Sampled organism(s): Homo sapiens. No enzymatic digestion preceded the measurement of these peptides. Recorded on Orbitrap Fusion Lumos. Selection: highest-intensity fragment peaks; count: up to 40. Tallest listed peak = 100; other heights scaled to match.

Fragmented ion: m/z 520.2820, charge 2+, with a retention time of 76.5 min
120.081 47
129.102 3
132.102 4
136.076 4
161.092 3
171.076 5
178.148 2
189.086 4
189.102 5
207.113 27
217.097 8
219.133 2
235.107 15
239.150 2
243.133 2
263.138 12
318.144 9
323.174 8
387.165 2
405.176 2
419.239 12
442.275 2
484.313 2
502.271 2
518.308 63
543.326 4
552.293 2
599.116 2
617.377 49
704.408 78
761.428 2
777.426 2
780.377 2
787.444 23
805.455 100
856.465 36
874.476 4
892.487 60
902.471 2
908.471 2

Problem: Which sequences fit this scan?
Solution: FSTSVVRPF
Chance of being right: 99%

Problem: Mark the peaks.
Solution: 263.138 is y2 +PF; 419.239 is y3 +R; 518.308 is y4 +V; 617.377 is y5 +V; 704.408 is y6 +S; 805.455 is y7 +T; 892.487 is y8 +S; 235.107 is b2 +FS; 777.426 is b7; 874.476 is b8 +P; 787.444 is y7-H2O; 217.097 is b2-H2O; 318.144 is b3-H2O; 405.176 is b4-H2O; 856.465 is b8-H2O; 207.113 is a2; 161.092 is int ST-CO; 171.076 is int ST-H2O; 189.086 is int ST; 442.275 is int SVVR; 120.081 is imm(F)

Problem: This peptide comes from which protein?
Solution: ATP synthase peripheral stalk subunit OSCP, mitochondrial (ATP5PO, P48047), residues 16 to 24.

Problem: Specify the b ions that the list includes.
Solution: b2, b7 and b8.

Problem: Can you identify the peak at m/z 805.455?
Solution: Assignment for m/z 805.455: y7, i.e. the last 7 residues (TSVVRPF), charge 1+.

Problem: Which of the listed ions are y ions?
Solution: y2, y3, y4, y5, y6, y7 and y8.